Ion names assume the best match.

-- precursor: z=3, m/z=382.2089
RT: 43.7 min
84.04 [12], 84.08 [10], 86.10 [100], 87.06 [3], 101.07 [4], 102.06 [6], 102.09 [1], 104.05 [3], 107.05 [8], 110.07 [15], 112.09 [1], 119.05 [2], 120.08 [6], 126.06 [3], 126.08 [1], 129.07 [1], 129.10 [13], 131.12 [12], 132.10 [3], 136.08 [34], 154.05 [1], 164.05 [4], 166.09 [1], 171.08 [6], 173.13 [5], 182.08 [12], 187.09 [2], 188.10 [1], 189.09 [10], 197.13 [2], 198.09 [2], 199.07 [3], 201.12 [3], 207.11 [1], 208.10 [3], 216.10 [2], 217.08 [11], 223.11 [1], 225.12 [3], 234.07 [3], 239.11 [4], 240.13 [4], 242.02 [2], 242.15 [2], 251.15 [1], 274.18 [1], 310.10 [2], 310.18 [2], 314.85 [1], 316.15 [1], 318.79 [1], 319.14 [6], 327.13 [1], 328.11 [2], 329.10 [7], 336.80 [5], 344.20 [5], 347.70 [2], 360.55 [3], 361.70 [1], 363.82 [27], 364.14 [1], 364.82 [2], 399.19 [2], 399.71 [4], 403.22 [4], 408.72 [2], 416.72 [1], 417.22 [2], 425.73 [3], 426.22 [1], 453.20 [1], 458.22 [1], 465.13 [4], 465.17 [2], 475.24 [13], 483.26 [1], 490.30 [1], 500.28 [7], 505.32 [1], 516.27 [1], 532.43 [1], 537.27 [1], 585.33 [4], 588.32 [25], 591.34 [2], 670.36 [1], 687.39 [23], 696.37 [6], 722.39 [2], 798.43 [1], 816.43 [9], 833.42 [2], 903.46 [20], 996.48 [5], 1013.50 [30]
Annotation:
- 84.04: imm(E-H2O)
- 86.10: imm(L/I)
- 101.07: imm(Q)
- 102.06: imm(E)
- 110.07: imm(H)
- 112.09: imm(R-NH3)
- 136.08: imm(Y)
- 182.08: y1
- 188.10: QS-CO internal
- 189.09: SE-CO internal
- 198.09: QS-H2O internal
- 199.07: SE-H2O internal
- 216.10: QS internal
- 217.08: SE internal
- 225.12: b2-NH3
- 242.15: b2
- 316.15: SEV internal
- 319.14: y2
- 344.20: y5²⁺
- 399.71: y6-H2O²⁺
- 408.72: y6²⁺
- 458.22: b4
- 475.24: y3
- 516.27: y8²⁺
- 588.32: y4
- 687.39: y5
- 798.43: y6-H2O
- 816.43: y6
- 903.46: y7
Ranking:
  LQSEVIRHY (99%)
Modified residues: none | Theoretical neutral mass: 1143.6037 Da | Backbone bonds with an ion: 8 of 8 | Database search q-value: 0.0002 | Order not fixed by the main ion series: none

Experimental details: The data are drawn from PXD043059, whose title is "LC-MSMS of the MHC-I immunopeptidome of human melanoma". Organism: Homo sapiens. The sample: extract: MHC class I immunoprecipitated peptides. Protease treatment was omitted before the peptides were measured. Instrument: orbitrap.